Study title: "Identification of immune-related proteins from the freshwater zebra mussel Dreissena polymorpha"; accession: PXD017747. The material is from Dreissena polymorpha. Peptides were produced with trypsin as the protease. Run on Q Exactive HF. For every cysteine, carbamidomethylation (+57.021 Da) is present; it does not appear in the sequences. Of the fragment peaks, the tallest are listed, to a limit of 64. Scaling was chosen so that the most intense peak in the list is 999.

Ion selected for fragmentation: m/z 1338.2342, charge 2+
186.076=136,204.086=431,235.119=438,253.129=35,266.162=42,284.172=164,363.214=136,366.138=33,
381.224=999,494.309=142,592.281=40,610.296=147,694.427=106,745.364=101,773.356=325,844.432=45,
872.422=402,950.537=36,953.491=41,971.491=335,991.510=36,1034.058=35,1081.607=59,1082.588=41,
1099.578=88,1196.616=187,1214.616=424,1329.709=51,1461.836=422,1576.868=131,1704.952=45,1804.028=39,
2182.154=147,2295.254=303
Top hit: VTAGGSHYVVKDPLTNTQITVIPHK (prob. 0.90)
PTMs: none | Formula: C120H195N33O36 | Theoretical neutral mass: 2674.4442 Da | Share of listed intensity explained: 88% | Backbone bonds with an ion: 10 of 24 | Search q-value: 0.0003 | Neutral mass: 2674.454 Da | Residues whose order the peaks leave open: V1-H7, P13-I19, T20-V21, H24-K25
Identified fragments:
- y3, 381.224
- int(PH), 235.119
- b12, 1214.616
- y13, 1461.836
- b9, 872.422
- b10, 971.491
- b8, 773.356
- b22, 2295.254
- b12-H2O, 1196.616
- y2, 284.172
- b21, 2182.154
- b7, 610.296
- y4, 494.309
- y3-H2O, 363.214
- y14, 1576.868
- y6, 694.427
- a8, 745.364
- b11, 1099.578
- precursor-NH3²⁺, 1329.709
- y15, 1704.952
- a9, 844.432
- y2-H2O, 266.162
- b21-H2O²⁺, 1082.588
- b10-H2O, 953.491
- b7-H2O, 592.281
- y16, 1804.028
- b19²⁺, 991.510